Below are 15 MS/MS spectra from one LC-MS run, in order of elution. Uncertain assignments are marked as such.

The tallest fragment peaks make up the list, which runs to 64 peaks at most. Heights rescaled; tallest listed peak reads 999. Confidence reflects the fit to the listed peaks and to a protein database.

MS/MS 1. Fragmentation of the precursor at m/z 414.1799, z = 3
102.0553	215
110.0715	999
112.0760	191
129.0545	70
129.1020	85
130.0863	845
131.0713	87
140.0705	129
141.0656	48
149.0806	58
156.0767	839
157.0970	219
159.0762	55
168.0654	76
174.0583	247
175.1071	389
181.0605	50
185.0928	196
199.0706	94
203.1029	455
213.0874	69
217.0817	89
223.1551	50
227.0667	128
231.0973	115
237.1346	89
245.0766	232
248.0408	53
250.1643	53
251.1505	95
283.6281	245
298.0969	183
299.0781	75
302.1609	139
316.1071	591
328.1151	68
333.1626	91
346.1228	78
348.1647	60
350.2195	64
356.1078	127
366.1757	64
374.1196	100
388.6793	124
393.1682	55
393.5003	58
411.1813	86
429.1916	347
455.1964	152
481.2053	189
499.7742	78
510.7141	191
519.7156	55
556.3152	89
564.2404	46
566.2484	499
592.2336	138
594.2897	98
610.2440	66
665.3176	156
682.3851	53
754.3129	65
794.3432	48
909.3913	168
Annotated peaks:
y1 +H: 156.0767
y2 +C(cam): 316.1071
y3 +I: 429.1916
y4 +H: 566.2484
y4++: 283.6281
y5 +V: 665.3176
y5++: 333.1626
y7 +DE: 909.3913
y7++: 455.1964
y8++ +E: 519.7156
b2 +TT: 203.1029
y2-H2O: 298.0969
y3-H2O: 411.1813
y6-H2O++: 388.6793
y8-H2O++: 510.7141
b2-H2O: 185.0928
a2: 175.1071
int(TE-H2O): 213.0874
int(ED-CO): 217.0817
int(HI-CO): 223.1551
int(ED-H2O): 227.0667
int(TE): 231.0973
int(VH): 237.1346
int(ED): 245.0766
int(HI): 251.1505
int(TED-H2O): 328.1151
int(TED): 346.1228
int(EVH-H2O): 348.1647
int(VHI): 350.2195
int(EDE-H2O): 356.1078
int(EVH): 366.1757
int(EDE): 374.1196
int(DEVH): 481.2053
Imm-E: 102.0553
Imm-H: 110.0715
Best match: TTEDEVHIC(cam)H (99%)

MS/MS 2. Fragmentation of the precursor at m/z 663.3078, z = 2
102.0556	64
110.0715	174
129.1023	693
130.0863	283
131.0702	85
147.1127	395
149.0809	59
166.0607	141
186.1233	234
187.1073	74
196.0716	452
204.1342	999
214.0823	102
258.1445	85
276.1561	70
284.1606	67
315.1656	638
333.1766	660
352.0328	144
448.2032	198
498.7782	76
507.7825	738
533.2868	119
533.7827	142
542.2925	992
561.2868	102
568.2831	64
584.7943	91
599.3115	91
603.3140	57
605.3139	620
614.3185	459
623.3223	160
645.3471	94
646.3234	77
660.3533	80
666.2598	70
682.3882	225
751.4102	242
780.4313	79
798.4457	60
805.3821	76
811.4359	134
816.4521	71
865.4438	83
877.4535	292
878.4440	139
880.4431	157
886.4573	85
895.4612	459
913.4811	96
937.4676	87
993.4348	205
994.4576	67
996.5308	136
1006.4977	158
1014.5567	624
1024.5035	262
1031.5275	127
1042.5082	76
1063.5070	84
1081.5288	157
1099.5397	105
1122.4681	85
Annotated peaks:
y1 +K: 147.1127
y2 +G: 204.1342
y3 +E: 333.1766
y4 +D: 448.2032
y5 +L: 561.2868
y6 +V: 660.3533
y7 +R: 816.4521
y9 +PT: 1014.5567
y9++: 507.7825
b6: 666.2598
b9 +VLD: 993.4348
y1-H2O: 129.1023
y1-NH3: 130.0863
y2-H2O: 186.1233
y2-NH3: 187.1073
y3-H2O: 315.1656
y7-H2O: 798.4457
y9-H2O++: 498.7782
y10-H3PO4++: 542.2925
b3-H3PO4: 214.0823
b6-H3PO4: 568.2831
b8-H3PO4: 780.4313
b9-H3PO4: 895.4612
b10-H3PO4: 1024.5035
b11-H3PO4: 1081.5288
precursor-H3PO4++: 614.3185
int(PTRVLD): 682.3882
Imm-E: 102.0556
Best match: GSS(ph)PTRVLDEGK (99%)

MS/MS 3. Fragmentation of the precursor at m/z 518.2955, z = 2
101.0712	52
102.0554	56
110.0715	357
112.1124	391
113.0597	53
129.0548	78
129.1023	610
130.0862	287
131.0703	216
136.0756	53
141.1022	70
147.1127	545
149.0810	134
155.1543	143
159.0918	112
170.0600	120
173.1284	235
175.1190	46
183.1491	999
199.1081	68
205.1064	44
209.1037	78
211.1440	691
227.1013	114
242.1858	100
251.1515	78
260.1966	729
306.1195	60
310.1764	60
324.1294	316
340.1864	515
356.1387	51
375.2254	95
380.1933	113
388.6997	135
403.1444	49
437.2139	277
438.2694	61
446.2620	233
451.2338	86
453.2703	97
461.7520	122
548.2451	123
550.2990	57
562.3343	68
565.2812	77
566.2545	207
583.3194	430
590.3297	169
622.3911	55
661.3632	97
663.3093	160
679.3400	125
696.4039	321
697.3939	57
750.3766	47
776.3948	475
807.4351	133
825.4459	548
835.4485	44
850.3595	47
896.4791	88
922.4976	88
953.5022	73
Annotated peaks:
y1 +K: 147.1127
y2 +L: 260.1966
y3 +D: 375.2254
y4 +A: 446.2620
y5 +H: 583.3194
y6 +L: 696.4039
y7 +E: 825.4459
y8 +A: 896.4791
b2 +(+26)-LA: 211.1440
b3 +E: 340.1864
b4 +L: 453.2703
b5 +H: 590.3297
b6 +A: 661.3632
b7 +D: 776.3948
b7++: 388.6997
y1-H2O: 129.1023
y1-NH3: 130.0862
y2-H2O: 242.1858
y7-H2O: 807.4351
a1: 112.1124
a2: 183.1491
a5: 562.3343
int(HA): 209.1037
int(LH): 251.1515
int(HAD): 324.1294
int(ELH): 380.1933
int(LHAD): 437.2139
Imm-E: 102.0554
Imm-H: 110.0715
Best match: (+26)-LAELHADLK (60%); else something else (40%)

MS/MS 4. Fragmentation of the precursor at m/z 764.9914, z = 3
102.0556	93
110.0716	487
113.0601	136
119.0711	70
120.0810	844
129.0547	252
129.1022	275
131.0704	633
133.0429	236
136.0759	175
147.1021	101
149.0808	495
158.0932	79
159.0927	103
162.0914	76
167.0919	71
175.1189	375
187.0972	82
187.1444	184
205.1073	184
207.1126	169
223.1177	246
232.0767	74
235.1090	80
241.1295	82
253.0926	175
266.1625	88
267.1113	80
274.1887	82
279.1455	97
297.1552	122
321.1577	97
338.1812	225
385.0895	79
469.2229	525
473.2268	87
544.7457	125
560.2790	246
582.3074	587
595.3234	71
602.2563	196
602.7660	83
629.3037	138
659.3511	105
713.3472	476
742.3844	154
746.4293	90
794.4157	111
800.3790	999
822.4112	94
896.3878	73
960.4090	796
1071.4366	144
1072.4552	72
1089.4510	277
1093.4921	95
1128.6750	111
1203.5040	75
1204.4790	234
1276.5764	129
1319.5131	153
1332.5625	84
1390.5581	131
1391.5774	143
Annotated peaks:
y1 +R: 175.1189
y2 +Y: 338.1812
y3 +M: 469.2229
y4 +L: 582.3074
y5 +M: 713.3472
y6 +S: 800.3790
y7 +C(cam): 960.4090
y8 +E: 1089.4510
y9 +D: 1204.4790
y10 +D: 1319.5131
y14++: 896.3878
b2 +FS: 235.1090
b5 +EHK: 629.3037
b6 +L: 742.3844
b9++ +C(cam)AD: 544.7457
b10 +D: 1203.5040
b10++: 602.2563
b11 +E: 1332.5625
y1-NH3: 158.0932
y2-NH3: 321.1577
a2: 207.1126
int(C(cam)A): 232.0767
int(HK): 266.1625
int(EH): 267.1113
Imm-E: 102.0556
Imm-H: 110.0716
Imm-F: 120.0810
Imm-C(cam): 133.0429
Imm-Y: 136.0759
Best match: FSEHKLC(cam)ADDEC(cam)SMLMYR via the M+1 peak (99%)

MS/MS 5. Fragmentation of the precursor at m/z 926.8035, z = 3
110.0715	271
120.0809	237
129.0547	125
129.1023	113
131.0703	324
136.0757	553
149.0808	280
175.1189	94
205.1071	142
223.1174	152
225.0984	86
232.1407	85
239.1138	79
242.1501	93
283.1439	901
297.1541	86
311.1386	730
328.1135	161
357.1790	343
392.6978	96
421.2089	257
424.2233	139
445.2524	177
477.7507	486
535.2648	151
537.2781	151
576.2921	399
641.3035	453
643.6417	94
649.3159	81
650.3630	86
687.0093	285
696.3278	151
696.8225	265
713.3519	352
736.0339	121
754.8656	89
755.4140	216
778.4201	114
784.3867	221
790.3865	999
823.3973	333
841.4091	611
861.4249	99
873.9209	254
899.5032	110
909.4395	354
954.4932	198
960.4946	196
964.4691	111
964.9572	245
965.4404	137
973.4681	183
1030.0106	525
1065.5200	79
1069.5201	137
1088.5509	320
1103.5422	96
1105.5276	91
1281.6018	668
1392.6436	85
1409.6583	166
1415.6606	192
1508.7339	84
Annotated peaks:
y1 +R: 175.1189
y7: 755.4140
b9: 1065.5200
Imm-H: 110.0715
Best match: TEEIHENVISP(ox)SDLSDIKGSVLHSR (25%); else TEEIHENVISPSDLSDIKGSVLH(ox)SR (5%); else something else (70%)
The doubt is over which residue is modified.

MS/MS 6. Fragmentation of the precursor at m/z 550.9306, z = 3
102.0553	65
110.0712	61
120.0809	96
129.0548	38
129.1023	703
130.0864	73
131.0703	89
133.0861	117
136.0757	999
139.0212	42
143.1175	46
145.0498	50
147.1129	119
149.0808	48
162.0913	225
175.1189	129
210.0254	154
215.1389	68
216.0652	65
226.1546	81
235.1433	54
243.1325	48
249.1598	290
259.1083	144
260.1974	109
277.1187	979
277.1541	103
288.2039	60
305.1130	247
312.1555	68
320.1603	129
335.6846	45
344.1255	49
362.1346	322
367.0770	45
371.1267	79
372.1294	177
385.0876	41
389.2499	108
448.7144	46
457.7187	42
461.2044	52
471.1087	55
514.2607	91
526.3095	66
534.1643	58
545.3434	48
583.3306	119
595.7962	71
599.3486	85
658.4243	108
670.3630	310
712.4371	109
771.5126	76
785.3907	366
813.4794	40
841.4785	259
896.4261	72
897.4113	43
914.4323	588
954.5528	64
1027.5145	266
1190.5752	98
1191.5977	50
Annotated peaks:
y1 +R: 175.1189
y2 +L: 288.2039
y3 +T: 389.2499
y4 +H: 526.3095
y5 +G: 583.3306
y6 +S: 670.3630
y6++: 335.6846
y7 +D: 785.3907
y8 +E: 914.4323
y8++: 457.7187
y9 +L: 1027.5145
y9++: 514.2607
y10 +Y: 1190.5752
y10++: 595.7962
b2 +(+26)-DY: 305.1130
b3 +G: 362.1346
b4 +V: 461.2044
y8-H2O: 896.4261
y8-NH3: 897.4113
y8-H2O++: 448.7144
b3-H2O: 344.1255
a2: 277.1187
int(TL): 215.1389
int(LE): 243.1325
int(YL-CO): 249.1598
int(YL): 277.1541
int(YGV): 320.1603
Imm-E: 102.0553
Imm-H: 110.0712
Imm-Y: 136.0757
Best match: (+26)-DYGVYLEDSGHTLR (80%); else something else (20%)

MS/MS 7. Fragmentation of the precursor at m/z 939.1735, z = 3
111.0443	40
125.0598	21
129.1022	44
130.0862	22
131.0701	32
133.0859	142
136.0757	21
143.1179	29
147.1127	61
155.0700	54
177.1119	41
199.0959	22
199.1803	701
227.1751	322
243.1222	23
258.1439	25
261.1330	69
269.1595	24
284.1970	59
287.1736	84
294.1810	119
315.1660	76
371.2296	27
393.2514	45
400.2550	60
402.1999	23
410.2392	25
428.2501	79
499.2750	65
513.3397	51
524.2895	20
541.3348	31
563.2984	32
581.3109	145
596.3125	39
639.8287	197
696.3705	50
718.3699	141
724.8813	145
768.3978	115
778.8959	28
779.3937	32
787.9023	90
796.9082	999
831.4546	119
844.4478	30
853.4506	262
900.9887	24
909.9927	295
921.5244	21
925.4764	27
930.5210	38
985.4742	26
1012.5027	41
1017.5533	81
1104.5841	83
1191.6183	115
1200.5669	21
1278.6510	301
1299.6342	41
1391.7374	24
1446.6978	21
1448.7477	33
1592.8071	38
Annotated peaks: -
Best match: no reliable match

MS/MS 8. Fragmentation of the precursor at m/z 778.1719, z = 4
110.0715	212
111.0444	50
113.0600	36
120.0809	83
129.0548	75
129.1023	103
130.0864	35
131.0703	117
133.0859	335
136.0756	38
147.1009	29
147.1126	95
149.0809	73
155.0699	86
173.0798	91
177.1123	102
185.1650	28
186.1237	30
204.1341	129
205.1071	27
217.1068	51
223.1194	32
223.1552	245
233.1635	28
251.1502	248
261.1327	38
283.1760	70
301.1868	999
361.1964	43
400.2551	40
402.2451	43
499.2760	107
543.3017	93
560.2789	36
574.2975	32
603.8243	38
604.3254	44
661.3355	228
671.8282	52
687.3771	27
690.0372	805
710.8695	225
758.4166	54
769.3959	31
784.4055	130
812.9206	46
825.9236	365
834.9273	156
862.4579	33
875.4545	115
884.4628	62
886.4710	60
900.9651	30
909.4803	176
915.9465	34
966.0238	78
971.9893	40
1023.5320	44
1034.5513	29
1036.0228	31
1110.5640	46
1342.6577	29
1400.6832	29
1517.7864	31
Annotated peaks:
y1 +K: 147.1126
y7: 909.4803
b2 +KG: 186.1237
b7: 784.4055
y1-H2O: 129.1023
y1-NH3: 130.0864
b10-NH3: 1110.5640
Imm-H: 110.0715
Imm-F: 120.0809
Imm-Y: 136.0756
Best match: KGFIHNSIMVLPRQTC(cam)GLFTHTIFYK via the M+1 peak (40%); else something else (60%)

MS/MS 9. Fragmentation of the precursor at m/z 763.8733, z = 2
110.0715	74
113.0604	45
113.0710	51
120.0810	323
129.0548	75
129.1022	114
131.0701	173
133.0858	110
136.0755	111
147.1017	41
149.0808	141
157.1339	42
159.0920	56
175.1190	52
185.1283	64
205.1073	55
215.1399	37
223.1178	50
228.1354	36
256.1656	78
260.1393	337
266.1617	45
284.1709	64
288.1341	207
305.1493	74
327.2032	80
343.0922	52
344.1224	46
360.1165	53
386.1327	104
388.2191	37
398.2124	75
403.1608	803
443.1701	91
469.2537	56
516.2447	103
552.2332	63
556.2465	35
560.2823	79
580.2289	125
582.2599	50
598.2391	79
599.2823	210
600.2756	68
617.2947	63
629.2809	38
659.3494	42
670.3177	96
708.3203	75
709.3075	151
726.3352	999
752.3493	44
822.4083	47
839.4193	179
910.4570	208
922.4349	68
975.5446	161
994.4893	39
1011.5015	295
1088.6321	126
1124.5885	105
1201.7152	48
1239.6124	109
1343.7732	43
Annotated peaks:
y2 +HK: 284.1709
y3 +N: 398.2124
y4 +A: 469.2537
y5 +C(cam): 629.2809
y6 +P: 726.3352
y7 +I: 839.4193
y8 +A: 910.4570
y9 +T: 1011.5015
y10 +L: 1124.5885
y11 +D: 1239.6124
b2 +(+26)-NF: 288.1341
b3 +D: 403.1608
b4 +L: 516.2447
b5 +T: 617.2947
y1-H2O: 129.1022
y2-H2O: 266.1617
y6-NH3: 709.3075
b3-NH3: 386.1327
b5-H2O: 599.2823
b6-H2O: 670.3177
a1: 113.0710
a2: 260.1393
int(AI-CO): 157.1339
int(AI): 185.1283
int(LT): 215.1399
int(PC(cam)AN): 443.1701
int(PC(cam)ANH): 580.2289
Imm-H: 110.0715
Imm-F: 120.0810
Best match: (+26)-NFDLTAIPC(cam)ANHK (90%)

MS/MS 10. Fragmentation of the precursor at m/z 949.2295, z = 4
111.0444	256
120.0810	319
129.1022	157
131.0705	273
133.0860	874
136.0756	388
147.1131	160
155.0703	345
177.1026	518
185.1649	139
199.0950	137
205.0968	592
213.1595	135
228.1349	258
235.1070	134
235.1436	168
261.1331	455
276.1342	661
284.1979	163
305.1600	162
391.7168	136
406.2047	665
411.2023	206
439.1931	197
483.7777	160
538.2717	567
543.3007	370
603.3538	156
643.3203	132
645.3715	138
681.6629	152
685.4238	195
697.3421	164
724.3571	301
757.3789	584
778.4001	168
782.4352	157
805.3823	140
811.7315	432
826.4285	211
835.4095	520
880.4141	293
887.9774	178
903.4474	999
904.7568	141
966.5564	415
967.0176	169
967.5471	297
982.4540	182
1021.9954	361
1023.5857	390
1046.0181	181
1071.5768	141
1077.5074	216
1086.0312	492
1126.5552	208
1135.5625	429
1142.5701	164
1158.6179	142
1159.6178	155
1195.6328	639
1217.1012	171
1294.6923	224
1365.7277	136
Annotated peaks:
y1 +K: 147.1131
y9: 1071.5768
y10 +S: 1158.6179
y15+++: 543.3007
y16++ +F: 887.9774
y18++ +SA: 967.0176
b5: 645.3715
y1-H2O: 129.1022
Imm-F: 120.0810
Imm-Y: 136.0756
y10 isotope: 1159.6178
Best match: IEVFRSGEGM(ox)GIRLDNASAFQ(deam)GAVISPHYDSLLVK (35%); else IEVFRSGEGM(ox)GIRLDN(deam)ASAFQGAVISPHYDSLLVK (15%); else something else (50%)
The doubt is over which residue is modified.

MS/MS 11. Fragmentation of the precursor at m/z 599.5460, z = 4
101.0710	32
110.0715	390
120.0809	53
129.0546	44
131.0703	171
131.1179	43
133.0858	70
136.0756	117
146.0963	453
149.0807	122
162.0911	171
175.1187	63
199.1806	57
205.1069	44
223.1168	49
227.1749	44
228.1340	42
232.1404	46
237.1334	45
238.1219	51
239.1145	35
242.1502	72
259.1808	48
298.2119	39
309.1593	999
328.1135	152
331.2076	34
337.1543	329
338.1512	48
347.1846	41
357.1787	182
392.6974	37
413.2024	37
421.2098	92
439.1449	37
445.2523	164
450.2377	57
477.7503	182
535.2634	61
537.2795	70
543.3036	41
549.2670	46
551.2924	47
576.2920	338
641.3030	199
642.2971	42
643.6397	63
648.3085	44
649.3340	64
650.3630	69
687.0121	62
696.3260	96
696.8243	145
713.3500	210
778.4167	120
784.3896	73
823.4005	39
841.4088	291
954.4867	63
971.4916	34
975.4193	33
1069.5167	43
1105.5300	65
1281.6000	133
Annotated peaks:
y1 +R: 175.1187
y2 +G: 232.1404
y3 +V: 331.2076
y4 +N: 445.2523
y5 +M: 576.2920
y6 +H: 713.3500
y6++: 357.1787
y7 +A: 784.3896
y7++: 392.6974
y8 +G: 841.4088
y8++: 421.2098
y9 +I: 954.4867
y9++: 477.7503
y10 +D: 1069.5167
y10++: 535.2634
y12 +PD: 1281.6000
y12++: 641.3030
y15++ +HVQ: 823.4005
y15+++: 549.2670
y19+++: 687.0121
b2 +(+26)-YF: 337.1543
b3 +L: 450.2377
b5 +QA: 649.3340
y6-NH3: 696.3260
y13-NH3++: 696.8243
a1: 162.0911
a2: 309.1593
int(VQ): 228.1340
int(HV): 237.1334
int(TH): 239.1145
int(LQ): 242.1502
int(PDD): 328.1135
Imm-Q: 101.0710
Imm-H: 110.0715
Imm-F: 120.0809
Imm-Y: 136.0756
Best match: (+26)-YFLQATHVQPDDIGAHMNVGR (90%)

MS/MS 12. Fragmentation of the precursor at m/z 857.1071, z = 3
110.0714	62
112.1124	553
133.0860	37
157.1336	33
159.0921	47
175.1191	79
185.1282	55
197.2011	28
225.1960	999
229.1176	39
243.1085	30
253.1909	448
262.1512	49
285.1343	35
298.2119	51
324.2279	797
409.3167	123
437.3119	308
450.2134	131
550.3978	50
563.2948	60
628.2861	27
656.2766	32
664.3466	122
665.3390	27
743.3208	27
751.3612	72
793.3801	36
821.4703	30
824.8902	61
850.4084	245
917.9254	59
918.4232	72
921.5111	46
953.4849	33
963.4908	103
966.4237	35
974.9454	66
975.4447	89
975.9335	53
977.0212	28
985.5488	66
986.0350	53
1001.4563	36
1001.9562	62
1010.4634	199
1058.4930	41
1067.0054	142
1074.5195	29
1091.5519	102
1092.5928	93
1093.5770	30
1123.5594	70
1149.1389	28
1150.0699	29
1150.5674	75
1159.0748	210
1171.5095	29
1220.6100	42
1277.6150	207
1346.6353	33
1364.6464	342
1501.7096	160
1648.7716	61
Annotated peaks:
y1 +R: 175.1191
y2 +S: 262.1512
y4 +GM: 450.2134
y5 +L: 563.2948
y6 +T: 664.3466
y7 +E: 793.3801
y8 +G: 850.4084
y9 +L: 963.4908
y10 +Q: 1091.5519
y12 +GE: 1277.6150
y13 +S: 1364.6464
y14 +H: 1501.7096
y14++: 751.3612
y15 +F: 1648.7716
y15++: 824.8902
y17++ +GE: 917.9254
y18++ +N: 974.9454
y19++ +A: 1010.4634
y20++ +L: 1067.0054
y22++ +AL: 1159.0748
b2 +(+26)-LI: 253.1909
b3 +A: 324.2279
b4 +L: 437.3119
b5 +L: 550.3978
b18++: 953.4849
y10-NH3: 1074.5195
y13-H2O: 1346.6353
y18-NH3++: 966.4237
y19-H2O++: 1001.4563
y19-NH3++: 1001.9562
y20-NH3++: 1058.4930
y22-H2O++: 1150.0699
a1: 112.1124
a2: 225.1960
a4: 409.3167
int(IA-CO): 157.1336
int(IA): 185.1282
int(ANG): 243.1085
int(FH): 285.1343
int(IAL): 298.2119
Imm-H: 110.0714
y17++ isotope: 918.4232
y18++ isotope: 975.4447
y22-H2O++ isotope: 1150.5674
Best match: (+26)-LIALLANGEFHSGEQLGETLGMSR (85%); else something else (15%)

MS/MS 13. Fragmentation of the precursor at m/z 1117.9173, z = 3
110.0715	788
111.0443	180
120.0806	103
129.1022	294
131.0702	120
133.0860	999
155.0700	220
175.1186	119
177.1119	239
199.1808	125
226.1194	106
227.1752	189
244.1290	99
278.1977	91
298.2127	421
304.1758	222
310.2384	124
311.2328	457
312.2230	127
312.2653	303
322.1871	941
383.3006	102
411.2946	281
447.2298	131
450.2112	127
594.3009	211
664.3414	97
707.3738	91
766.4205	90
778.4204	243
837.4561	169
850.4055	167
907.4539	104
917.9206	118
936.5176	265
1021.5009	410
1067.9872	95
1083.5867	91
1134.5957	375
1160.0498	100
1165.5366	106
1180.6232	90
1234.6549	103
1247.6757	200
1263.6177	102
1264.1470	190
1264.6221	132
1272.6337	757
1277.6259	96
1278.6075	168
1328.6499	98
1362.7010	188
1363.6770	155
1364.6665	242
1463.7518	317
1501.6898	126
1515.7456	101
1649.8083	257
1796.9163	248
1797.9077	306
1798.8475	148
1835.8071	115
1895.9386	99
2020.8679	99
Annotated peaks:
y1 +R: 175.1186
y4 +SAN: 447.2298
y5 +F: 594.3009
y6 +I: 707.3738
y7 +A: 778.4204
y8 +E: 907.4539
y9 +N: 1021.5009
y10 +I: 1134.5957
y11 +I: 1247.6757
y12 +D: 1362.7010
y13 +T: 1463.7518
y14 +W: 1649.8083
y15 +F: 1796.9163
y16 +V: 1895.9386
b3 +LAH: 322.1871
b7: 766.4205
b8 +A: 837.4561
b9 +V: 936.5176
b10 +F: 1083.5867
b12++ +ED: 664.3414
b3-H2O: 304.1758
int(II-CO): 199.1808
int(II): 227.1752
int(DK): 244.1290
Imm-H: 110.0715
Imm-F: 120.0806
y15 isotope: 1797.9077
Best match: LAHPFSLAVFEDKVFWTDIINEAIFSANR via the M+1 peak (99%)

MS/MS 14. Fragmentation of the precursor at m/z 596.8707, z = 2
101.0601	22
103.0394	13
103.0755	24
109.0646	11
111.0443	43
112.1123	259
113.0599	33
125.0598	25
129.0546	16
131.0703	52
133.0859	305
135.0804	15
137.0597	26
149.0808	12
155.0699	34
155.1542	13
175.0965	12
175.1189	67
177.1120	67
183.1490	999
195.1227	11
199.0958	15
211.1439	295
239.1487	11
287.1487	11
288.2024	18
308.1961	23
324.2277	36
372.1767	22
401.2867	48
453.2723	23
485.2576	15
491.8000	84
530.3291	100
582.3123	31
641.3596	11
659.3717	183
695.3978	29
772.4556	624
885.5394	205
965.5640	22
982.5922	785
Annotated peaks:
y1 +R: 175.1189
y2 +L: 288.2024
y3 +L: 401.2867
y4 +E: 530.3291
y5 +E: 659.3717
y6 +L: 772.4556
y7 +I: 885.5394
y8 +P: 982.5922
y8++: 491.8000
b2 +(+26)-AL: 211.1439
b3 +P: 308.1961
y5-H2O: 641.3596
y8-NH3: 965.5640
a2: 183.1490
int(LPI): 324.2277
int(LEE): 372.1767
int(PILE): 453.2723
int(ILEE): 485.2576
int(PILEE): 582.3123
int(PILEEL): 695.3978
Best match: (+26)-ALPILEELLR (80%); else something else (20%)

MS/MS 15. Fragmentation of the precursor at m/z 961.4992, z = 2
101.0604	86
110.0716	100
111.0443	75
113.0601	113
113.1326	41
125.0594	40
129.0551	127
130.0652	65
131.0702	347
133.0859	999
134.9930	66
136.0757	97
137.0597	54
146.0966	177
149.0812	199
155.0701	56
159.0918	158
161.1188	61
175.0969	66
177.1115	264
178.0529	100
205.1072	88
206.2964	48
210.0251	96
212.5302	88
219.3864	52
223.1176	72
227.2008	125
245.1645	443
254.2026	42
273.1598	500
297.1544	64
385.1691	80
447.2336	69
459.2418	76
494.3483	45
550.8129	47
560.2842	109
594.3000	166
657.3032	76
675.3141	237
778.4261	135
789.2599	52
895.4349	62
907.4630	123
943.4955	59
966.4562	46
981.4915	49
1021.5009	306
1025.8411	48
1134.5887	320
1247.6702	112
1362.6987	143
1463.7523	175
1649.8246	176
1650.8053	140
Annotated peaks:
y4: 447.2336
y5 +F: 594.3000
y7 +AI: 778.4261
y8 +E: 907.4630
y9 +N: 1021.5009
y10 +I: 1134.5887
y11 +I: 1247.6702
y12 +D: 1362.6987
y13 +T: 1463.7523
y14 +W: 1649.8246
b2 +(+26)-VF: 273.1598
b3 +W: 459.2418
b4 +T: 560.2842
b5 +D: 675.3141
b5-H2O: 657.3032
a2: 245.1645
Imm-W: 159.0918
Best match: (+26)-VFWTDIINEAIFSANR (85%); else something else (15%)

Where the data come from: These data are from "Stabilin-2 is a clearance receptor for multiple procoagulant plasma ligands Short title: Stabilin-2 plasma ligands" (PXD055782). The sample was prepared from Homo sapiens. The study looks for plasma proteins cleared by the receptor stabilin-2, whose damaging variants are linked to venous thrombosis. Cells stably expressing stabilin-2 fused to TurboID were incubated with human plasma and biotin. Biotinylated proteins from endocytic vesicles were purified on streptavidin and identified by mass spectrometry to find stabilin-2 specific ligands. The sample: material: cultured cells incubated with human plasma; treatment: human plasma and biotin (TurboID proximity labeling); extract: streptavidin pull-down of biotinylated proteins. Protein cleavage by trypsin. Which instrument and fragmentation? Q Exactive and HCD.